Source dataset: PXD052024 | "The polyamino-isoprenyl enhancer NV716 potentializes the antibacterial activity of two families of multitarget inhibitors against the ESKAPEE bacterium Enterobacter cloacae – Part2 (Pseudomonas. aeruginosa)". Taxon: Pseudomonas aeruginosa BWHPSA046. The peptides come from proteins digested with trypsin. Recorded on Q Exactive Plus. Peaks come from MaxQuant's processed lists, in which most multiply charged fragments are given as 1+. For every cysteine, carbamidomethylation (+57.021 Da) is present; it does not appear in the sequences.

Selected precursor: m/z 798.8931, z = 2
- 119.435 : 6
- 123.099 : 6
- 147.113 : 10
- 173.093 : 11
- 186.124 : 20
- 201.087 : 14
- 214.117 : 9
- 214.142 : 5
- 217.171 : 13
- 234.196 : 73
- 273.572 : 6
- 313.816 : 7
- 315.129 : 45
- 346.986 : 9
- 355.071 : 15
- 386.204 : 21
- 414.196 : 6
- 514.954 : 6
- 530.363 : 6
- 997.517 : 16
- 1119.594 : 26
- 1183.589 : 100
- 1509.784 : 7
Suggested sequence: AENVGETTM(+15.99)STTLVK
Confidence: fairly high
PTMs: oxidation on M9 | Share of listed intensity explained: 64% | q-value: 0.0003 | Neutral mass: 1595.772 Da | Order not shown by the fragments: A1-E2, G5-E6, T7-V14
Peak annotations:
y1 147.11
a2 173.09
int. NV-CO 186.12
b2 201.09
int. NV 214.12
b3 315.13
a4 386.20
b4 414.20
y9 997.52
y11-CH4SO 1119.59
y11 1183.59